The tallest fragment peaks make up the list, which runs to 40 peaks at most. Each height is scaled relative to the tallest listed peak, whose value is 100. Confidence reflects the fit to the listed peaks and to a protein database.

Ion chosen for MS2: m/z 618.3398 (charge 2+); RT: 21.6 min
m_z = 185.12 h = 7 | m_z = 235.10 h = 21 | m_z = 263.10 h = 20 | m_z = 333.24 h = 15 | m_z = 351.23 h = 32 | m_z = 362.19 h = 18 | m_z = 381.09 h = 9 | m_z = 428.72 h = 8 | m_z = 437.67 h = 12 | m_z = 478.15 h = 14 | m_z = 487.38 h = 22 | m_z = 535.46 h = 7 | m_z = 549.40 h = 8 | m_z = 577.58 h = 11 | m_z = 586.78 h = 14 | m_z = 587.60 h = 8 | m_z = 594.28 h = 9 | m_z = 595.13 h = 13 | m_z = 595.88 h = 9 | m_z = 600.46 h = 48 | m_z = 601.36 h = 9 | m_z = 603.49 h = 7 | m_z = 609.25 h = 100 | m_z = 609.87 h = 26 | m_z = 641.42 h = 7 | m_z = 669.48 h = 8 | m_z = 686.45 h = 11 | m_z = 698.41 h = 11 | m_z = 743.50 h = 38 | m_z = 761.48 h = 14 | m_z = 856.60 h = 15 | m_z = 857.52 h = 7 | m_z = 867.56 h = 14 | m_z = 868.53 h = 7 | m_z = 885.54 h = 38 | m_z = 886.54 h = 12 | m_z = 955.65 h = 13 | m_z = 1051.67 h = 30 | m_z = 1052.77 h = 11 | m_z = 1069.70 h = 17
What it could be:
- YVVIGHSER(+10.01)R(+10.01), probability 98%
Modified residues: a heavy SILAC label on R9 and a heavy SILAC label on R10; Theoretical neutral mass: 1234.6685 Da; Precursor error: -2.8 ppm; Explained intensity: 64%; Taxon: Staphylococcus aureus; Residues whose order the peaks leave open: Y1-V2, G5-H6, S7-E8
Ions assigned: 185.12 -> y1, 235.10 -> a2, 263.10 -> b2, 333.24 -> y2-H2O, 351.23 -> y2, 362.19 -> b3, 381.09 -> y6^2+, 428.72 -> y7-H2O^2+, 437.67 -> y7^2+, 487.38 -> y8^2+, 549.40 -> y4-H2O, 609.25 -> precursor-H2O^2+, 641.42 -> a6, 669.48 -> b6, 686.45 -> y5-H2O, 761.48 -> y6, 856.60 -> y7-H2O, 867.56 -> b8-H2O, 868.53 -> b8-H2O 13C, 885.54 -> b8, 886.54 -> b8 13C, 955.65 -> y8-H2O, 1051.67 -> b9, 1052.77 -> b9 13C

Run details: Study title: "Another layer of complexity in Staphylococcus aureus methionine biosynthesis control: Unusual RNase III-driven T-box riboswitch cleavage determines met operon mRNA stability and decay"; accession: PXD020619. Organism: Staphylococcus aureus subsp. aureus str. Newman. Digestion was done with trypsin. Fragmentation | CID. Fragments were measured at unit resolution, so match them within 0.5 m/z.